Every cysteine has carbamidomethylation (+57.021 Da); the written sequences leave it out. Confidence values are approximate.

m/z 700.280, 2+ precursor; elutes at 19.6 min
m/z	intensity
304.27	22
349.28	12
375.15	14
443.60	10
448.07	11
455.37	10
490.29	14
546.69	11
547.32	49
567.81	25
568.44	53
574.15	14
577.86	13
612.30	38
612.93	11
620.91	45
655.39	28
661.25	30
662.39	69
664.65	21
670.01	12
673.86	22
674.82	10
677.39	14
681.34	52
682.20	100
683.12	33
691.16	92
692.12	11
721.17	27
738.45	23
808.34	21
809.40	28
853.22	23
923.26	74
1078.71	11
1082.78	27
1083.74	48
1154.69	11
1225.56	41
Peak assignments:
304.27 y2
375.15 y3
490.29 y4
547.32 y5
662.39 y6
809.40 y7
577.86 y10(2+)
738.45 b7
1225.56 b12
691.16 p-18(2+)
Shortlist:
- ASSACNFDGN[+0.9840]AER - 0.98
Mods: deamidation on N10
Chemical formula: C54H82N18O24S
Monoisotopic mass: 1398.5470 Da
Neutral mass: 1398.545 Da
Residues whose order the peaks leave open: A1-S3, A4-N6

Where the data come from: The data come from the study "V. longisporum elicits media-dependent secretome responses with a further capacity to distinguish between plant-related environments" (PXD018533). Organism(s): Verticillium longisporum. Sample conditions: strain: Vl43; material: culture supernatant (exoproteome); medium: simulated xylem medium; time: 4 days in test medium after 4 days pre-culture. Peptides were generated by digestion with trypsin. For these measurements the instrument was LTQ Orbitrap Velos and fragmentation was done by CID. Fragment m/z values are accurate only to about 0.5.